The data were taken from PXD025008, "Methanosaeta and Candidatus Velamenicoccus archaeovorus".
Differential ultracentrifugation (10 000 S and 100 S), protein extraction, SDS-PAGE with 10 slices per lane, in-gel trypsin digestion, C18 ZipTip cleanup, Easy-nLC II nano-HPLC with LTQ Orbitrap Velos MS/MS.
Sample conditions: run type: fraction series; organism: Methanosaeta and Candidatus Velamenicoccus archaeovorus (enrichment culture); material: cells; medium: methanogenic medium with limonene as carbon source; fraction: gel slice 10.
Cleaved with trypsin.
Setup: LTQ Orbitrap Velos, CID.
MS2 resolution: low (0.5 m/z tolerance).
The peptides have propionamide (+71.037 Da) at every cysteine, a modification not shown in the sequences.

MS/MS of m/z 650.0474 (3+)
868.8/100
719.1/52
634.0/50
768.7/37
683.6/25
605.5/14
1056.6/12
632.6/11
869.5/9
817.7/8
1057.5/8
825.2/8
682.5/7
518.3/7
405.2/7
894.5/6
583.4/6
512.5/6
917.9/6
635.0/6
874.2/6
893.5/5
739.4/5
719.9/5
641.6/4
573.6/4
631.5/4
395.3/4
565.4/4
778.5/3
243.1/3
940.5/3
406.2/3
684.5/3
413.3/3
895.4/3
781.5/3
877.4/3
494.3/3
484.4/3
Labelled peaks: 781.5 [y7], 605.5 [y11++], 634.0 [y12++], 683.6 [y13++], 719.1 [y14++], 768.7 [y15++], 825.2 [y16++], 868.8 [y17++], 413.3 [b4], 512.5 [b5], 583.4 [b6], 682.5 [b7], 739.4 [b8], 395.3 [b4-H2O], 494.3 [b5-H2O], 565.4 [b6-H2O]
Possible sequences:
- LVSLVAVGMPAEIPAPQKK - almost certain, 99%
Molecular formula: C89H154N22O24S | Mass error: -1.2 ppm | Intensity explained: 71% | Bond coverage: 8 of 18 | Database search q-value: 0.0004 | Precursor neutral mass: 1947.120 Da